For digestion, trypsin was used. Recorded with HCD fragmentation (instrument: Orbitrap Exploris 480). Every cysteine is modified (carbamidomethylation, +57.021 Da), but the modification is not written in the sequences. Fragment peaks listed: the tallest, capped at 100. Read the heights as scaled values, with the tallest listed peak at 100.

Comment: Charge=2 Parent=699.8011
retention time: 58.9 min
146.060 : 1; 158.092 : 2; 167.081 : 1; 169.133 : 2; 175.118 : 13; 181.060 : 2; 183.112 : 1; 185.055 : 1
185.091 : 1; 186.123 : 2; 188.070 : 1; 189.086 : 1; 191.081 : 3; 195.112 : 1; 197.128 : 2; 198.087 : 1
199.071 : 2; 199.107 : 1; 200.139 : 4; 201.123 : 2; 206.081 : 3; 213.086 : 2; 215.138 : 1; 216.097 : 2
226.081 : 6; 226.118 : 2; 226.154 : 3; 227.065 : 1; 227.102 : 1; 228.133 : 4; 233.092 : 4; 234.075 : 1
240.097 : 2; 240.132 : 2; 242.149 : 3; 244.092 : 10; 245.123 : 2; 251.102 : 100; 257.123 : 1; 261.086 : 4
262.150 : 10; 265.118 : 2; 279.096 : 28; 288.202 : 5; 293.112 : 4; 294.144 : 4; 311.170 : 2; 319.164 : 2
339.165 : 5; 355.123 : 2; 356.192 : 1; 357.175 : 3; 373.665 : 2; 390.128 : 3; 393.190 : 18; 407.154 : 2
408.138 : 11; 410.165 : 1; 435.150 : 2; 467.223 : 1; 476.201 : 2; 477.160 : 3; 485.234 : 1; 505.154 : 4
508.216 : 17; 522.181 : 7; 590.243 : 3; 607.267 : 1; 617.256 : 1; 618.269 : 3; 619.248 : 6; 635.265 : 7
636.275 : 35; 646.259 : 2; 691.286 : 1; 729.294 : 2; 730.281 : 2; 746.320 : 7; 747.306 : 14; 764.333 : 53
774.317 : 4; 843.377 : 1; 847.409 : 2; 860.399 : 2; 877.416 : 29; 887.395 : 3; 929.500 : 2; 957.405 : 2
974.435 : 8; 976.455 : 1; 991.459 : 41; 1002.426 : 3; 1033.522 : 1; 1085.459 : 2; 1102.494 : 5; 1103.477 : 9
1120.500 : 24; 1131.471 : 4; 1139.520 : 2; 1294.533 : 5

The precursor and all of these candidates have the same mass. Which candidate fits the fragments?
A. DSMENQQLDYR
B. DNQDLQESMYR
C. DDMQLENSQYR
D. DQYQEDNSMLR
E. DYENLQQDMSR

Candidate E: DYENLQQDMSR. The counts of b and y ions that match are 1 for A, 1 for B, 1 for C, 4 for D and 13 for E.

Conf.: high, 99%
Ions assigned: {"251.102": "a2+", "764.333": "y6+", "991.459": "y8+", "636.275": "y5+", "877.416": "y7+", "279.096": "b2+", "1120.500": "y9+", "393.190": "y3+", "508.216": "y4+", "747.306": "y6-NH3+", "175.118": "y1+", "408.138": "b3+", "262.150": "y2+", "244.092": "internal EN", "1103.477": "y9-NH3+", "974.435": "y8-NH3+", "746.320": "y6-H2O+", "635.265": "b5+", "522.181": "b4+", "226.081": "internal EN-H2O", "619.248": "y5-NH3+", "339.165": "internal ENL-H2O", "1102.494": "y9-H2O+", "293.112": "internal YE", "200.139": "internal NL-CO", "228.133": "internal NL", "261.086": "b2-H2O+", "505.154": "b4-NH3+", "618.269": "y5-H2O+", "390.128": "b3-H2O+", "357.175": "internal ENL", "242.149": "internal LQ", "407.154": "internal YEN", "265.118": "internal YE-CO", "158.092": "y1-NH3+", "245.123": "y2-NH3+", "216.097": "internal EN-CO", "373.665": "y6-H2O++", "617.256": "b5-H2O+", "356.192": "internal NLQ", "257.123": "internal QQ", "607.267": "a5+", "485.234": "internal ENLQ", "691.286": "prec-NH3++"}